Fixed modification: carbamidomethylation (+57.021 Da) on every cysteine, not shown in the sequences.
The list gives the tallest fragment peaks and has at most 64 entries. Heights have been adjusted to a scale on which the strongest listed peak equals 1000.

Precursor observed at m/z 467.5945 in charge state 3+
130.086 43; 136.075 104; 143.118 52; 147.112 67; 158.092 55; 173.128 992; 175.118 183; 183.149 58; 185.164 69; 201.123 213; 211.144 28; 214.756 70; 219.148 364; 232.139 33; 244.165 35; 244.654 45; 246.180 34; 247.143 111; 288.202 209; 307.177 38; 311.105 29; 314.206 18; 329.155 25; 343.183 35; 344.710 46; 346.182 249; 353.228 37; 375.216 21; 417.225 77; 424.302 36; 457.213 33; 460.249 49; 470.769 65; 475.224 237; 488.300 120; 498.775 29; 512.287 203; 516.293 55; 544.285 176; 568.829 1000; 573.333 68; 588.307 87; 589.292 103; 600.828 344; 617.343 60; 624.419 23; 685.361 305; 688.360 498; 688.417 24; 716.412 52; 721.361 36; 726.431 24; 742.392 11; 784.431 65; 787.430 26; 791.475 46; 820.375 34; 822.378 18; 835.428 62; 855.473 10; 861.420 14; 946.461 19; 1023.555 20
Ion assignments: y1 = 175.118, y2 = 232.139, y4 = 346.182, y5 = 475.224, y6 = 588.307, y7 = 685.361, y7++ = 343.183, y8 = 784.431, y9++ = 470.769, b5 = 617.343, b6 = 716.412, y1-NH3 = 158.092, y4-NH3 = 329.155, y5-H2O = 457.213, a6 = 688.417, internal RVP = 353.228
Assignment: AIIM(diox)RVPLEGGGR
Confidence: strong
Molecular formula: C59H105N19O18S; Calculated monoisotopic mass: 1399.7606 Da; Precursor mass error: +0.8 ppm; Explained intensity: 21%; Backbone bonds with an ion: 8 of 12; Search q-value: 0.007; Precursor neutral mass: 1399.762 Da; Stretches of unproven order: A1-M4

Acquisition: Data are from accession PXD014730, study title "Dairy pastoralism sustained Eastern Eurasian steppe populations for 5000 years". Dental calculus demineralized, proteins extracted with a modified SP3 protocol, digested and analysed by LC-MS/MS on a Thermo Q Exactive. The sample: organism: Homo sapiens (ancient); material: dental calculus; extract: demineralized, SP3 protein extraction. The peptides result from digestion with trypsin. Instrument used: Q Exactive.